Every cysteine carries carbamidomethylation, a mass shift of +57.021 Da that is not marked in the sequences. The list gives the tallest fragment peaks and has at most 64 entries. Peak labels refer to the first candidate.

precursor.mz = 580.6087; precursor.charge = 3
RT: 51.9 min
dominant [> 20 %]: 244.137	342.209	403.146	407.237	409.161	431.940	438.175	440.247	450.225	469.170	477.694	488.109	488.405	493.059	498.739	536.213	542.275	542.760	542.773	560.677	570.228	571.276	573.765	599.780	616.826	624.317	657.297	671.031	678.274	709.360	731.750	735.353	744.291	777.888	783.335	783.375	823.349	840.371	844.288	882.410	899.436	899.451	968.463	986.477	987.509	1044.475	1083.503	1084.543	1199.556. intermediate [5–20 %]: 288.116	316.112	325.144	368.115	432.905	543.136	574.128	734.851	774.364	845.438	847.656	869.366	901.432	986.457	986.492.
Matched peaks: 288.116 is a3; 316.112 is b3; 450.225 is y7²⁺; 542.275 is b5; 599.780 is y10²⁺; 624.317 is y5; 657.297 is b6; 735.353 is y6-NH3; 882.410 is y7-NH3; 899.451 is y7; 968.463 is y8-H2O; 986.492 is y8
Peptide: N[+0.9840]AELIDPSFQWHGPK
Probability correct: 50%

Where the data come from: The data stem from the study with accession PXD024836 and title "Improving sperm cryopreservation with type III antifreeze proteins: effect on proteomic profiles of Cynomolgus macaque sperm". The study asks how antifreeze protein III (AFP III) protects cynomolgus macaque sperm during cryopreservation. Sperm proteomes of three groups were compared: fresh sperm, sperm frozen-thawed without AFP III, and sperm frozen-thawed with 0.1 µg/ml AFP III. Sample conditions: organism: Macaca fascicularis; material: sperm. Protein digestion was performed with trypsin. Data were collected on timsTOF Pro.